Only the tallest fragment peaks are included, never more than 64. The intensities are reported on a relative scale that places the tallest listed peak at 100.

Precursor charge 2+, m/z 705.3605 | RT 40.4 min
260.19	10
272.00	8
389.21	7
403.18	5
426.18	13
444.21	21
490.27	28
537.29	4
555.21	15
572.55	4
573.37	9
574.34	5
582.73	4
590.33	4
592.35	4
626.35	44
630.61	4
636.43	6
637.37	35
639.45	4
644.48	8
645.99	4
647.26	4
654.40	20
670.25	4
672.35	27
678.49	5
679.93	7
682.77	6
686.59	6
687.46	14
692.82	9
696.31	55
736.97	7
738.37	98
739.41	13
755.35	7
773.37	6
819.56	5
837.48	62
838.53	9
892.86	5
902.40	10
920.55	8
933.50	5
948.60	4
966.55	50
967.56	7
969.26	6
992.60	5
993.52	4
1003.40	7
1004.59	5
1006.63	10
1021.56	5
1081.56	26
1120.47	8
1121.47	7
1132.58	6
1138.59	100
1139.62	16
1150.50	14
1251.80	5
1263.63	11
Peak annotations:
y2: 260.19
y3: 389.21
b5-H2O: 426.18
b5: 444.21
y4: 490.27
b6-H2O: 555.21
b6: 573.37
y11²⁺: 626.35
y5: 637.37
b7-H2O: 654.40
b7: 672.35
precursor-H2O²⁺: 696.31
y6: 738.37
y6+i: 739.41
b8-H2O: 755.35
b8: 773.37
y7-H2O: 819.56
y7: 837.48
y7+i: 838.53
b9-H2O: 902.40
b9: 920.55
y8-H2O: 948.60
y8: 966.55
y8+i: 967.56
b10-H2O: 1003.40
b10-H2O+i: 1004.59
b10: 1021.56
y9: 1081.56
y10-H2O: 1120.47
b11-H2O: 1132.58
y10: 1138.59
y10+i: 1139.62
b11: 1150.50
y11: 1251.80
b12: 1263.63
Sequences that fit:
- TGLGDEVTFTEIK, very strong, 99%
Modifications: none; Monoisotopic mass: 1408.7086 Da; Matched intensity: 82%; Bond coverage: 11 of 12; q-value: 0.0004; From protein: ATP synthase gamma chain (atpG, P37810); Location: 138-150; Neutral mass: 1408.706 Da; Residues whose order the peaks leave open: T1-G2

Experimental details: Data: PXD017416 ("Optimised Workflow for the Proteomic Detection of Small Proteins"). The sample under study is from Bacillus subtilis subsp. subtilis str. 168. Conditions of this sample: strain: 168 trp+; material: cells (intracellular proteins); extract: Lys-C digest; method: LTQ Orbitrap Elite, CID. The spectra were recorded with CID fragmentation. Fragments were measured at unit resolution, so match them within 0.5 m/z.